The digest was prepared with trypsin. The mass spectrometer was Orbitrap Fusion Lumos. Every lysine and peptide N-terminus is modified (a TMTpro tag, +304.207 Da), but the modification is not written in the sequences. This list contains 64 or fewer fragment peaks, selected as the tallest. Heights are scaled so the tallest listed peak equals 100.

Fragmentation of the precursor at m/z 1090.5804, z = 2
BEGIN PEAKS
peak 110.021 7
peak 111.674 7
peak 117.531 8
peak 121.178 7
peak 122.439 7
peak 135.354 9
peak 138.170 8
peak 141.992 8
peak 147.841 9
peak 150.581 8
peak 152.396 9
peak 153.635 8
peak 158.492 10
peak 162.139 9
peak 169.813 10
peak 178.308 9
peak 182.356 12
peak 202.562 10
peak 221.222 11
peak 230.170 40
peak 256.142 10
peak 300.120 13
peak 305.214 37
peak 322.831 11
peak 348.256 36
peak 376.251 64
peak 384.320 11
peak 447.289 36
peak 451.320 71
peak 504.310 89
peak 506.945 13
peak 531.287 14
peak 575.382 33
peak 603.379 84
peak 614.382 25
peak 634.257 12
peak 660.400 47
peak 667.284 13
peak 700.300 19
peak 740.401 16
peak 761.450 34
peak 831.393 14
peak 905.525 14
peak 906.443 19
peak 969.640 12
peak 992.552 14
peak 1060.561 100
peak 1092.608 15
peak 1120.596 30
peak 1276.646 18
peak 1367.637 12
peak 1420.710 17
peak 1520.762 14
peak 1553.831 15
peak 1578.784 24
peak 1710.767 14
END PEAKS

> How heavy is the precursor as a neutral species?
By the relation M = (m/z − 1.00728) × 2, M is 2179.146 Da.

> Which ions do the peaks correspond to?
451.32 y1 | 614.38 y2 | 761.45 y3 | 1060.56 y6 | 1276.65 y8 | 1520.76 y10 | 376.25 b1 | 447.29 b2 | 504.31 b3 | 603.38 b4 | 660.40 b5 | 1120.60 b9 | 348.26 a1 | 575.38 a4 | 1092.61 a9 | 300.12 int. PSD | 305.21 cleaved tag

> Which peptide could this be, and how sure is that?
AAGVGPFSEPSDFYK
Match probability: 99%

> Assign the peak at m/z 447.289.
The ion observed at m/z 447.289 is b2. It represents the first 2 residues (AA), charge 1+.

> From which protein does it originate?
Titin (Ttn, A2ASS6), residues 28934 to 28948.

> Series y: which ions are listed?
y1, y2, y3, y6, y8 and y10.

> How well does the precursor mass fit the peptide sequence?
The calculated m/z comes out at 1090.5796, for an error of +0.7 ppm.